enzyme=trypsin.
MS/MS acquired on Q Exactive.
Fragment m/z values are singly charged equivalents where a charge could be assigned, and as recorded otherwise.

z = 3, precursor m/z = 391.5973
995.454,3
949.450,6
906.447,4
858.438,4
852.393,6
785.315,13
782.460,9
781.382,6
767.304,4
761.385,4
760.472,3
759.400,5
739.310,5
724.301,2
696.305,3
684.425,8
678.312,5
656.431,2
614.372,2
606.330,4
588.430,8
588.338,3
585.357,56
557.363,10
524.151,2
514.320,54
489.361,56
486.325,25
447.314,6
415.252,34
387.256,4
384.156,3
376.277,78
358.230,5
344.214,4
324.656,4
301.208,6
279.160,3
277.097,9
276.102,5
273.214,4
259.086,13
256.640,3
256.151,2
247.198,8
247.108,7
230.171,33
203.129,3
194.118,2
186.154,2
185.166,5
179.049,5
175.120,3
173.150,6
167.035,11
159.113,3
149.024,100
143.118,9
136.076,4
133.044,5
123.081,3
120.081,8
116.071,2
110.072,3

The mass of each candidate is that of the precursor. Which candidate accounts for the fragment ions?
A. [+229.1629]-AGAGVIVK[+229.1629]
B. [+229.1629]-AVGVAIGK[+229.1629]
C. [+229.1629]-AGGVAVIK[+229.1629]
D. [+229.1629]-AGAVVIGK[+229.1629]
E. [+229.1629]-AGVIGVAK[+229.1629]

Option: C; peptide: [+229.1629]-AGGVAVIK[+229.1629].

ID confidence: near certain
Matched peaks: 376.277 y1, 489.361 y2, 588.430 y3, 301.208 b1, 358.230 b2, 415.252 b3, 514.320 b4, 585.357 b5, 684.425 b6, 273.214 a1, 387.256 a3, 486.325 a4, 557.363 a5, 656.431 a6, 230.171 tag ion